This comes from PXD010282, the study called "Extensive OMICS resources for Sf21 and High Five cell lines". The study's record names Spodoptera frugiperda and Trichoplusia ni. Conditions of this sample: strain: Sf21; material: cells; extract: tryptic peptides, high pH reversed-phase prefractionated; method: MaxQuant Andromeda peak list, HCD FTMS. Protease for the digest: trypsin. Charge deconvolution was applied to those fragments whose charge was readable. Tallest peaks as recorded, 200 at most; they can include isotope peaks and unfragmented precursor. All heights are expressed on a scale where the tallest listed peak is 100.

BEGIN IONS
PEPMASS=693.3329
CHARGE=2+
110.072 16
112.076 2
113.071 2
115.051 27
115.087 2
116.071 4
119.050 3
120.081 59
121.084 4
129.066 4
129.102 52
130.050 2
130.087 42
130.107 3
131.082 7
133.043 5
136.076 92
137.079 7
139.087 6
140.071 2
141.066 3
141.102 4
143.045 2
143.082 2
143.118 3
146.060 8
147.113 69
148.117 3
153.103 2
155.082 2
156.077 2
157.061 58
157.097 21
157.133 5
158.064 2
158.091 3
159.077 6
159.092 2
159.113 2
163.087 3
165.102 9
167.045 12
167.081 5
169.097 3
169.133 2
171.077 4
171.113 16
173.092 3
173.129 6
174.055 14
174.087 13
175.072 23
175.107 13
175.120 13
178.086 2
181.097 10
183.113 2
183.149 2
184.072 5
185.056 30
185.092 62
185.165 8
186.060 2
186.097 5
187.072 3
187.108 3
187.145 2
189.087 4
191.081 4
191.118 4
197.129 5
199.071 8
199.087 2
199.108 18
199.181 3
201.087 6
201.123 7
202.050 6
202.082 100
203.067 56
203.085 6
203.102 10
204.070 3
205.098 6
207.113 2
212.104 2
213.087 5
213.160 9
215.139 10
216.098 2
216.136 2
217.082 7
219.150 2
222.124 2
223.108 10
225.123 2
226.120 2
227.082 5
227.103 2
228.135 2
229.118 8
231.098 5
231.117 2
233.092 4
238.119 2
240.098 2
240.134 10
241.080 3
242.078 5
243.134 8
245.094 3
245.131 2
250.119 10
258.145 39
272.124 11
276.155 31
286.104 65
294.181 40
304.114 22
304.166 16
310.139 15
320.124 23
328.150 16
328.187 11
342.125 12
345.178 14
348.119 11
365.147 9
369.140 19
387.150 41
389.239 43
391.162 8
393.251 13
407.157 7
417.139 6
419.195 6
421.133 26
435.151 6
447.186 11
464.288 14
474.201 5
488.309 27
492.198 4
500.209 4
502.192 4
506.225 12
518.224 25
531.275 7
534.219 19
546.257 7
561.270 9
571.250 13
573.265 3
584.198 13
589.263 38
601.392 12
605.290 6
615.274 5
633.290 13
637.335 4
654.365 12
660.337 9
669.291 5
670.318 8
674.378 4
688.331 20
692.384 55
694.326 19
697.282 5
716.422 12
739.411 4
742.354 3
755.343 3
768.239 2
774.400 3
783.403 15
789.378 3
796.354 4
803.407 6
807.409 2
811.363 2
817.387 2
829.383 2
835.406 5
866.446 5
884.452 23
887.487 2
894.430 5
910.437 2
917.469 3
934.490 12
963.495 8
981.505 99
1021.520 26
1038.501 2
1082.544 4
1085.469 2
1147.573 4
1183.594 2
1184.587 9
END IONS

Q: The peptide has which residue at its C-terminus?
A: Lysine, written K.

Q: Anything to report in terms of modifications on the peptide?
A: Yes, the peptide bears dioxidation on W5.

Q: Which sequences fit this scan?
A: SNYSW(diox)DIVIEK
Chance of being right: 90%
Close rivals: -

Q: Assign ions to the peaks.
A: 129.102 (y1-H2O), 130.087 (y1-NH3), 130.107 (y1-H2O isotope), 136.076 (imm. Y), 137.079 (imm. Y isotope), 147.113 (y1), 148.117 (y1 isotope), 159.092 (imm. W), 174.087 (a2), 184.072 (b2-H2O), 185.056 (b2-NH3), 186.060 (b2-NH3 isotope), 202.082 (b2), 203.085 (b2 isotope), 258.145 (y2-H2O), 276.155 (y2), 328.187 (int. DIV), 348.119 (b3-NH3), 365.147 (b3), 389.239 (y3), 421.133 (int. SW(diox)D), 435.151 (b4-NH3), 447.186 (int. W(diox)DI), 488.309 (y4), 534.219 (int. SW(diox)DI), 546.257 (int. W(diox)DIV), 584.198 (int. YSW(diox)D), 601.392 (y5), 716.422 (y6), 917.469 (y7-NH3), 934.490 (y7), 1021.520 (y8), 1184.587 (y9)

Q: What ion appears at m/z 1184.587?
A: You are looking at y9 at m/z 1184.587, which corresponds to the last 9 residues (YSWDIVIEK), charge 1+.

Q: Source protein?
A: Eukaryotic translation initiation factor 3 subunit D (LOC118264749, A0A2H1VFC7, Spodoptera frugiperda), residues 257 to 267 (shared; other genes: 1).

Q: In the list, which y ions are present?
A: y1, y2, y3, y4, y5, y6, y7, y8 and y9.

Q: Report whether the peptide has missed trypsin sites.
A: No site was missed.